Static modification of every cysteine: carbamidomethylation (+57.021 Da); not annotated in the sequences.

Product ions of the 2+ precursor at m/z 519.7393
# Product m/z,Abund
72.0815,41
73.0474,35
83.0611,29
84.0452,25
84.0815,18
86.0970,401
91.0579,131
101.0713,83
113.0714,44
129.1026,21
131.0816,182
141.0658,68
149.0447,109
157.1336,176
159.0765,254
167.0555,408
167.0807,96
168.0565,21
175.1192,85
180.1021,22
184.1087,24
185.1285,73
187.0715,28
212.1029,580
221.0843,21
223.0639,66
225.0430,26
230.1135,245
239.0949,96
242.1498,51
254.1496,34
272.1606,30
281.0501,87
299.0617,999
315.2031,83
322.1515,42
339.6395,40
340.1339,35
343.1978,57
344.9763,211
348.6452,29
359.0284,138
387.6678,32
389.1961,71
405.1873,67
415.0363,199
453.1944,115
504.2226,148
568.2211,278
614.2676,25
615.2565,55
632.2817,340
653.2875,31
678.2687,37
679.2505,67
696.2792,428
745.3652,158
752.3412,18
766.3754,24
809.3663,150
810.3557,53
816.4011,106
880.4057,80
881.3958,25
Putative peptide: ASALQDMM[Oxidation]R
How sure: 85%
Not ruled out: ASALQDM[Oxidation]MR, 10%
Positional isomers that this scan does not fully resolve.
Elemental formula: C40H71N13O15S2
Explained intensity: 61%
Organism: Homo sapiens
Measured neutral mass: 1037.464 Da
Residues the ladder does not order: A1-S2
Annotation, assuming the first:
84.05 → Q-NH3 immonium
86.10 → L/I immonium
101.07 → Q immonium
131.08 → a2
141.07 → b2-H2O
157.13 → int AL-CO
159.08 → b2
175.12 → y1
185.13 → int AL
212.10 → b3-H2O
230.11 → b3
242.15 → int LQ
254.15 → int SAL-H2O
272.16 → int SAL
315.20 → a4
322.15 → y2
339.64 → y5-H2O++
340.13 → y5-NH3++
343.20 → b4
348.65 → y5++
389.20 → y3-CH4SO
405.19 → y6++
453.19 → y3
504.22 → y4-CH4SO
568.22 → y4
632.28 → y5-CH4SO
678.27 → y5-H2O
679.25 → y5-NH3
696.28 → y5
745.37 → y6-CH4SO
809.37 → y6
810.36 → y6 M+1
816.40 → y7-CH4SO
880.41 → y7
881.40 → y7 M+1

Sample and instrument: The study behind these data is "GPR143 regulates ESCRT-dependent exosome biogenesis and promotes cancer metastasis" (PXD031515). Sample from Homo sapiens. Tandem mass spectra were obtained on Q Exactive.